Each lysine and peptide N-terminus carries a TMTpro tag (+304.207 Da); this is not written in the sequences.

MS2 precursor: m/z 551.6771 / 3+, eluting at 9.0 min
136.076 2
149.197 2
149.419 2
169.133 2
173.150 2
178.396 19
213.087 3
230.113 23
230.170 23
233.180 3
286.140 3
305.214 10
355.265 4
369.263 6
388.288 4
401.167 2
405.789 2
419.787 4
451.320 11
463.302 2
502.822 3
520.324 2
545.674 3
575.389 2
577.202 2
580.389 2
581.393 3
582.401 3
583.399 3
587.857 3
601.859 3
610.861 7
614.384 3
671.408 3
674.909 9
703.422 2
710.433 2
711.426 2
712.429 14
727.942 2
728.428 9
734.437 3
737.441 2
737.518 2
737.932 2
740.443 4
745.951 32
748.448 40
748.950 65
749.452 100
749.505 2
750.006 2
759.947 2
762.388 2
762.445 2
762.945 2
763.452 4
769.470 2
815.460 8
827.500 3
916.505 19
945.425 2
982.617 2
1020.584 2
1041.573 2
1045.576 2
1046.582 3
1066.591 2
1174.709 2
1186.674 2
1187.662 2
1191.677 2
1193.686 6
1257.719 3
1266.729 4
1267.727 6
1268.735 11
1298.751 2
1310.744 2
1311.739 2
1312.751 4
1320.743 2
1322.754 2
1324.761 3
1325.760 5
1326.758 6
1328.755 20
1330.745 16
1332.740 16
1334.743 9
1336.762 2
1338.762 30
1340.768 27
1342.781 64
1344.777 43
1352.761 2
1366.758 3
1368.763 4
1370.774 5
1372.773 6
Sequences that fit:
* KTSGGYK | good, 90%
Elemental formula: C56[13C]21H128N12[15N]6O20
Protein: UPF0495 protein YPR010C-A (YPR010C-A, A5Z2X5)
Precursor neutral mass: 1652.009 Da
Order taken from the database: none
Explained peaks:
mz,ion
136.076,Imm-Y
305.214,intact tag
369.263,b1^2+
419.787,b2^2+
451.320,y1
463.302,b3^2+
520.324,b5^2+
545.674,parent-H2O^3+
601.859,b6^2+
614.384,y2
671.408,y3
728.428,y4
737.518,b1
815.460,y5
916.505,y6
982.617,b4

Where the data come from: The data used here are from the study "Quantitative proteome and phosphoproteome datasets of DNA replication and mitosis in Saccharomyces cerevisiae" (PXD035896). The sample analysed here came from Saccharomyces cerevisiae. Peptides were generated by digestion with trypsin. Fragmentation mode: HCD.